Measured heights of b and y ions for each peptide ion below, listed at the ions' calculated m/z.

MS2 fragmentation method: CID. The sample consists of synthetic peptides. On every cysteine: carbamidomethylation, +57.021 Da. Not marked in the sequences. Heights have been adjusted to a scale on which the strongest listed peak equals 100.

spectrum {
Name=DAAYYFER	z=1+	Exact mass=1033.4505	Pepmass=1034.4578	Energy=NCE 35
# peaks
(304.1616 1%)(y2) (421.1718 1%)(b4) (451.2299 1%)(y3) (584.2351 2%)(b5) (614.2933 2%)(y4)
(731.3035 1%)(b6) (777.3566 2%)(y5) (848.3937 3%)(y6) (860.3461 1%)(b7) (919.4308 100%)(y7)
}

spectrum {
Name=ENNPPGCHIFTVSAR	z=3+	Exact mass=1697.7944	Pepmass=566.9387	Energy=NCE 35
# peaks
(167.0977 1%)(y3(2+)) (175.1190 1%)(y1) (216.6319 1%)(y4(2+)) (244.0928 3%)(b2) (246.1561 1%)(y2)
(267.1557 1%)(y5(2+)) (333.1881 2%)(y3) (358.1357 3%)(b3) (397.2320 1%)(y7(2+)) (432.2565 3%)(y4)
(453.6798 1%)(b8(2+)) (465.7614 3%)(y8(2+)) (533.3042 5%)(y5) (545.7767 4%)(y9(2+)) (552.2413 1%)(b5)
(574.2875 6%)(y10(2+)) (583.7560 1%)(b10(2+)) (609.2627 1%)(b6) (622.8138 59%)(y11(2+)) (634.2798 1%)(b11(2+))
(671.3403 100%)(y12(2+)) (680.3726 4%)(y6) (727.3301 1%)(b13(2+)) (728.3617 17%)(y13(2+)) (762.8486 1%)(b14(2+))
(769.2933 1%)(b7) (785.3832 1%)(y14(2+)) (793.4567 1%)(y7) (906.3523 1%)(b8) (930.5156 1%)(y8)
(1019.4363 1%)(b9) (1090.5463 1%)(y9) (1147.5677 1%)(y10) (1244.6205 1%)(y11)
}

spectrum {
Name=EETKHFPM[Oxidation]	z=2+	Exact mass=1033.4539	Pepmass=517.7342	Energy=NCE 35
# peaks
(166.0532 28%)(y1) (259.0925 5%)(b2) (263.1060 100%)(y2) (274.1203 1%)(y4(2+)) (313.1506 1%)(b5(2+))
(338.1678 3%)(y5(2+)) (360.1401 1%)(b3) (388.6916 34%)(y6(2+)) (410.1744 31%)(y3) (435.2112 12%)(b7(2+))
(453.2129 16%)(y7(2+)) (488.2351 3%)(b4) (547.2333 12%)(y4) (625.2940 4%)(b5) (675.3283 9%)(y5)
(772.3624 45%)(b6) (776.3760 22%)(y6) (869.4152 64%)(b7) (905.4186 2%)(y7)
}

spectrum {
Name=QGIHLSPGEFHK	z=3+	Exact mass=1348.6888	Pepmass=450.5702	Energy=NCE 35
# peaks
(142.5895 1%)(y2(2+)) (147.1128 3%)(y1) (186.0873 1%)(b2) (216.1237 4%)(y3(2+)) (275.1608 2%)(b5(2+))
(280.6450 1%)(y4(2+)) (284.1717 14%)(y2) (299.1714 2%)(b3) (309.1557 1%)(y5(2+)) (318.6768 15%)(b6(2+))
(357.6821 100%)(y6(2+)) (367.2032 1%)(b7(2+)) (395.7140 2%)(b8(2+)) (401.1981 24%)(y7(2+)) (431.2401 21%)(y3)
(436.2303 4%)(b4) (457.7402 12%)(y8(2+)) (460.2352 1%)(b9(2+)) (526.2696 5%)(y9(2+)) (549.3143 4%)(b5)
(560.2827 5%)(y4) (582.8116 4%)(y10(2+)) (602.2989 20%)(b11(2+)) (611.3224 9%)(y11(2+)) (617.3042 12%)(y5)
(636.3464 12%)(b6) (714.3569 57%)(y6) (733.3992 1%)(b7) (790.4206 1%)(b8) (801.3890 6%)(y7)
(914.4730 1%)(y8) (919.4632 1%)(b9) (1051.5320 1%)(y9) (1066.5316 1%)(b10)
}

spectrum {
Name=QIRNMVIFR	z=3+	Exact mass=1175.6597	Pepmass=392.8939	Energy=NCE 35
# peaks
(161.5973 1%)(y2(2+)) (175.1190 4%)(y1) (218.1394 9%)(y3(2+)) (242.1499 1%)(b2) (256.6506 1%)(b4(2+))
(267.6736 4%)(y4(2+)) (322.1709 27%)(b5(2+)) (322.1874 27%)(y2) (371.7051 30%)(b6(2+)) (398.2510 1%)(b3)
(428.2471 3%)(b7(2+)) (435.2714 100%)(y3) (468.2658 11%)(y7(2+)) (512.2939 2%)(b4) (524.8079 5%)(y8(2+))
(534.3398 9%)(y4) (643.3344 8%)(b5) (665.3803 1%)(y5) (742.4028 2%)(b6) (779.4233 1%)(y6)
(855.4869 1%)(b7)
}

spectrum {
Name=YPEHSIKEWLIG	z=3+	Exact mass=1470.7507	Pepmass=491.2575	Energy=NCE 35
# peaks
(189.1234 3%)(y2) (261.1234 1%)(b2) (264.1161 1%)(b4(2+)) (302.2074 1%)(y3) (307.6321 1%)(b5(2+))
(364.1741 1%)(b6(2+)) (373.2158 1%)(y6(2+)) (390.1660 1%)(b3) (429.7578 1%)(y7(2+)) (473.2738 1%)(y8(2+))
(527.2249 1%)(b4) (541.8033 1%)(y9(2+)) (585.7825 1%)(b9(2+)) (606.3246 1%)(y10(2+)) (614.2569 1%)(b5)
(617.3293 1%)(y5) (642.3246 100%)(b10(2+)) (654.8510 3%)(y11(2+)) (698.8666 7%)(b11(2+)) (727.3409 1%)(b6)
(745.4243 1%)(y6) (855.4359 1%)(b7) (858.5084 1%)(y7) (945.5404 1%)(y8) (984.4785 1%)(b8)
}

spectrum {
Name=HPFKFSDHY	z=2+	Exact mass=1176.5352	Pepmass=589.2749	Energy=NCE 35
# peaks
(182.0812 2%)(y1) (235.1190 40%)(b2) (261.1032 1%)(y4(2+)) (319.1401 15%)(y2) (329.1790 1%)(b5(2+))
(334.6374 1%)(y5(2+)) (382.1874 2%)(b3) (430.2085 12%)(b7(2+)) (434.1670 2%)(y3) (472.2191 2%)(y7(2+))
(498.7379 51%)(b8(2+)) (510.2823 1%)(b4) (520.7454 100%)(y8(2+)) (521.1990 100%)(y4) (657.3508 1%)(b5)
(668.2675 8%)(y5) (744.3828 1%)(b6) (796.3624 11%)(y6) (859.4097 12%)(b7) (943.4308 40%)(y7)
(996.4686 3%)(b8) (1040.4836 19%)(y8)
}

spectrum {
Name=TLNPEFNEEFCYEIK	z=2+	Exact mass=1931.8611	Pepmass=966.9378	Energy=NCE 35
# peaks
(329.1819 3%)(b3) (389.2395 3%)(y3) (426.2347 1%)(b4) (552.3028 7%)(y4) (555.2773 2%)(b5)
(559.2471 1%)(y8(2+)) (616.2686 1%)(y9(2+)) (689.8029 1%)(y10(2+)) (702.3457 7%)(b6) (712.3334 14%)(y5)
(754.3241 2%)(y11(2+)) (816.3887 3%)(b7) (859.8719 100%)(y13(2+)) (916.4140 1%)(y14(2+)) (945.4312 4%)(b8)
(988.4445 14%)(y7) (1074.4739 3%)(b9) (1117.4871 12%)(y8) (1221.5422 3%)(b10) (1231.5299 28%)(y9)
(1378.5984 18%)(y10) (1381.5729 3%)(b11) (1507.6410 3%)(y11) (1544.6362 3%)(b12) (1604.6937 57%)(y12)
(1673.6788 3%)(b13) (1718.7367 5%)(y13) (1786.7629 3%)(b14)
}

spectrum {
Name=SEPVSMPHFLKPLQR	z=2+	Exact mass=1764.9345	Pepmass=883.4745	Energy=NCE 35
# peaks
(303.1775 1%)(y2) (314.1347 1%)(b3) (413.2031 1%)(b4) (416.2616 1%)(y3) (433.1973 1%)(b8(2+))
(451.2845 2%)(y7(2+)) (500.2351 2%)(b5) (506.7315 1%)(b9(2+)) (513.3143 23%)(y4) (563.2735 1%)(b10(2+))
(568.3404 11%)(y9(2+)) (631.2756 3%)(b6) (633.8606 5%)(y10(2+)) (641.4093 10%)(y5) (675.8474 1%)(b12(2+))
(677.3766 9%)(y11(2+)) (726.9108 2%)(y12(2+)) (728.3284 1%)(b7) (732.3894 1%)(b13(2+)) (754.4934 11%)(y6)
(775.4372 100%)(y13(2+)) (796.4187 2%)(b14(2+)) (865.3873 30%)(b8) (901.5618 10%)(y7) (1012.4557 6%)(b9)
(1038.6207 5%)(y8) (1125.5398 11%)(b10) (1135.6735 75%)(y9) (1253.6348 14%)(b11) (1266.7140 6%)(y10)
(1350.6875 1%)(b12) (1353.7460 8%)(y11) (1452.8145 1%)(y12) (1463.7715 1%)(b13) (1549.8672 1%)(y13)
(1591.8301 3%)(b14)
}

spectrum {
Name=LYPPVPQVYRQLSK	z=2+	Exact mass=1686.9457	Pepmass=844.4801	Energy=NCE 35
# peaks
(277.1547 1%)(b2) (347.2289 1%)(y3) (374.2074 1%)(b3) (447.2638 1%)(y7(2+)) (471.2602 1%)(b4)
(475.2875 1%)(y4) (511.2931 1%)(y8(2+)) (559.8195 1%)(y9(2+)) (570.3286 1%)(b5) (609.3537 1%)(y10(2+))
(631.3886 1%)(y5) (657.8801 1%)(y11(2+)) (667.3813 1%)(b6) (671.3693 1%)(b11(2+)) (706.4064 100%)(y12(2+))
(727.9114 1%)(b12(2+)) (771.4274 1%)(b13(2+)) (787.9381 3%)(y13(2+)) (794.4519 1%)(y6) (795.4399 1%)(b7)
(893.5203 1%)(y7) (894.5084 1%)(b8) (1021.5789 1%)(y8) (1057.5717 1%)(b9) (1118.6317 8%)(y9)
(1213.6729 1%)(b10) (1217.7001 1%)(y10) (1314.7528 2%)(y11) (1341.7313 1%)(b11) (1411.8057 2%)(y12)
(1454.8154 1%)(b12) (1541.8475 1%)(b13)
}

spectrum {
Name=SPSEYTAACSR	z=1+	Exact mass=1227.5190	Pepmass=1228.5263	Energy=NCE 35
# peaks
(401.1667 6%)(b4) (422.1816 2%)(y3) (493.2188 8%)(y4) (564.2300 10%)(b5) (564.2559 10%)(y5)
(665.2777 10%)(b6) (665.3035 10%)(y6) (736.3148 2%)(b7) (807.3519 11%)(b8) (828.3669 100%)(y7)
(957.4095 23%)(y8) (967.3826 8%)(b9) (1044.4415 71%)(y9) (1054.4146 6%)(b10) (1141.4943 10%)(y10)
}

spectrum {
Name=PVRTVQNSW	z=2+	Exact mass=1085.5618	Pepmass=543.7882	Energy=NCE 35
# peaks
(197.1284 5%)(b2) (205.0972 32%)(y1) (277.1765 1%)(b5(2+)) (292.1292 39%)(y2) (341.2057 8%)(b6(2+))
(353.2296 25%)(b3) (398.2272 17%)(b7(2+)) (406.1721 16%)(y3) (441.7432 100%)(b8(2+)) (445.7276 1%)(y7(2+))
(454.2773 10%)(b4) (495.2618 2%)(y8(2+)) (553.3456 37%)(b5) (633.2991 2%)(y5) (681.4042 83%)(b6)
(734.3468 8%)(y6) (795.4471 55%)(b7) (882.4792 66%)(b8) (890.4479 19%)(y7) (989.5163 2%)(y8)
}